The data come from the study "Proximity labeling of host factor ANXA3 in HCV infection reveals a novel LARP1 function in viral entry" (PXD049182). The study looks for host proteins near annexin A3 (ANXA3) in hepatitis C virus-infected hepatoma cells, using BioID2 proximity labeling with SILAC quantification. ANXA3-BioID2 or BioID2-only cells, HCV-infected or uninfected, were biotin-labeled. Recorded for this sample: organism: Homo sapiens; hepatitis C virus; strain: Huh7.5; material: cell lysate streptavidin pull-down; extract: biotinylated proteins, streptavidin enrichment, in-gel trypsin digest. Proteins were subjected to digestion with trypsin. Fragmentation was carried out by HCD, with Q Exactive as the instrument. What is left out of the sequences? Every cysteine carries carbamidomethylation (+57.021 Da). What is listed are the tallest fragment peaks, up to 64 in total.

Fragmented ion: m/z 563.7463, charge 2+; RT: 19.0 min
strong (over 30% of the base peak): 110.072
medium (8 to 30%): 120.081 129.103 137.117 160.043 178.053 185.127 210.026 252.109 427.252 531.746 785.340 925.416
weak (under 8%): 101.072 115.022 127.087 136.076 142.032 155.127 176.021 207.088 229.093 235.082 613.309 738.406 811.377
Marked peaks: 185.127 y1, 427.252 y3, 613.309 y5, 252.109 b2, 811.377 y7-64, 235.082 b2-17, 531.746 precursor-64^2, 110.072 immonium H
Call: HNDM(ox)ADLER(+10)
Confidence: 99%
Molecular formula: C37[13C]6H69N11[15N]4O18S
Precursor neutral mass: 1125.478 Da
Residues the ladder does not order: H1-N2, D3-M4, A5-D6, L7-E8